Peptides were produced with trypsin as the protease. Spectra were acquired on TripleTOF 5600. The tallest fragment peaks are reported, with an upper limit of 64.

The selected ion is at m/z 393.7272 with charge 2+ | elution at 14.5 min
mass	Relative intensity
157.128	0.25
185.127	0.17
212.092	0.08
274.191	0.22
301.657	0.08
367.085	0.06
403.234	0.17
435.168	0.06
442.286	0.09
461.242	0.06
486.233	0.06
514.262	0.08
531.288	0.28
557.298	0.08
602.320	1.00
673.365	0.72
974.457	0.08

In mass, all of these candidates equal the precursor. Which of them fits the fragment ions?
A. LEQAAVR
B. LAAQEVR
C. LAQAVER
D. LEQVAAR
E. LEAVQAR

Option B. b and y ions matched to peaks: 2 for A, 6 for B, 4 for C, 1 for D and 1 for E.

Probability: 99%
Assigned peaks: b2 = 185.13, y2 = 274.19, y3 = 403.23, y4-NH3 = 514.26, y4 = 531.29, y5 = 602.32, y6 = 673.37